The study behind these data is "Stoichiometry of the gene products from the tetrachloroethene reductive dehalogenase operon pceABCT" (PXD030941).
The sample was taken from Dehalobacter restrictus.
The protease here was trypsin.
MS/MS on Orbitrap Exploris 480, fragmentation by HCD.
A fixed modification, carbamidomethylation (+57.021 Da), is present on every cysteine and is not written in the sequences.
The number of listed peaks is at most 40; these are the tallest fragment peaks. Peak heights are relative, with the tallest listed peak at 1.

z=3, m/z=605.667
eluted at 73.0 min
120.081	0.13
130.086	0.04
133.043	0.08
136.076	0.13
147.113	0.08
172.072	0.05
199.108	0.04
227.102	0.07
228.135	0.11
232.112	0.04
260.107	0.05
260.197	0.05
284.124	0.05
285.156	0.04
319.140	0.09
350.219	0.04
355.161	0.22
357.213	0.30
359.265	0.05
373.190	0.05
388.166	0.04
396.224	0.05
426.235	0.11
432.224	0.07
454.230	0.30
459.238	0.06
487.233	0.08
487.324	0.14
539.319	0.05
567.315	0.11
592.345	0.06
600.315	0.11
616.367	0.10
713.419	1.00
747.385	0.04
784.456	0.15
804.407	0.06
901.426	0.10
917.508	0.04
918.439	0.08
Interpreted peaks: 147.113 -> y1 +K | 260.197 -> y2 +I | 359.265 -> y3 +V | 487.324 -> y5 +GA | 616.367 -> y6 +E | 713.419 -> y7 +P | 357.213 -> y7^2+ | 784.456 -> y8 +A | 228.135 -> b3 +GGL | 388.166 -> b4 +C | 487.233 -> b5 +V | 600.315 -> b6 +L | 747.385 -> b7 +F | 804.407 -> b8 +G | 130.086 -> y1-17 | 901.426 -> b9-17 | 459.238 -> a5 | 172.072 -> int. GN | 199.108 -> int. PE-28 | 227.102 -> int. PE | 232.112 -> int. CV-28 | 260.107 -> int. CV | 284.124 -> int. PEG | 285.156 -> int. GNL | 319.140 -> int. FGN | 355.161 -> int. APEG | 373.190 -> int. LCV | 396.224 -> int. NLAP | 432.224 -> int. LFGN | 454.230 -> int. PEGAV | 567.315 -> int. PEGAVI | 120.081 -> F immonium | 133.043 -> C(cam) immonium
Candidate sequences:
1. GGLCVLFGNLAPEGAVIK | almost certain, 99%
Elemental formula: C82H135N21O23S
Calculated monoisotopic mass: 1813.9760 Da
Cleavages seen: 13 of 17
Source protein: Dihydroxy-acid dehydratase (ilvD, A0A857DJ01)
Location: 372-389
Taxon: Dehalobacter restrictus
Measured neutral mass: 1813.979 Da